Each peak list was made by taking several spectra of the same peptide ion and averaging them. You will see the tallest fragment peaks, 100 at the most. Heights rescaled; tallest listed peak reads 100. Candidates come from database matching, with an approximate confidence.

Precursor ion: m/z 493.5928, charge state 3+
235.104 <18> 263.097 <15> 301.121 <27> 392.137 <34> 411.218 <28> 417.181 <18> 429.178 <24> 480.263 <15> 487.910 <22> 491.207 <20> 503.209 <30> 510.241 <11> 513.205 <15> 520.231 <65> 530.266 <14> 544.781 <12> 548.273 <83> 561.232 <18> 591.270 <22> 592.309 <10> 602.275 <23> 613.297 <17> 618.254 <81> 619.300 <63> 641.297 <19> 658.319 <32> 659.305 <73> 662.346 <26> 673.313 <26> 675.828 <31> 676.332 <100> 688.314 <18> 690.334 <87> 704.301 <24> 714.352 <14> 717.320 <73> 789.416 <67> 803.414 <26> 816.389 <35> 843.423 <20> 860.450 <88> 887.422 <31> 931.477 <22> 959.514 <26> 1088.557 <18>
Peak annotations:
- y3 +YTK, 411.218
- y4 +H, 548.273
- y5 +Q, 676.332
- y6 +I, 789.416
- y7 +A, 860.450
- y8 +V, 959.514
- y8(2+), 480.263
- y9 +E, 1088.557
- y9(2+), 544.781
- y11(2+) +DF, 675.828
- b4, 520.231
- b5 +V, 619.300
- b6 +A, 690.334
- b7 +I, 803.414
- b8 +Q, 931.477
- y4-H2O, 530.266
- y5-H2O, 658.319
- y5-NH3, 659.305
- y7-NH3, 843.423
- b4-NH3, 503.209
- b5-NH3, 602.275
- b6-NH3, 673.313
- a6, 662.346
- p-NH3(3+), 487.910
- internal DF-CO, 235.104
- internal DF, 263.097
- internal HY, 301.121
- internal DFE, 392.137
- internal QHY, 429.178
- internal DFEV, 491.207
First choice: KDFEVAIQHYTK
Probability: 99%
PTMs: none | Molecular formula: C68H103N17O20 | Calculated mass: 1477.7565 Da | Backbone bonds with an ion: 8 of 11

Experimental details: Organism of origin: Zea mays. Fragmentation mode: CID.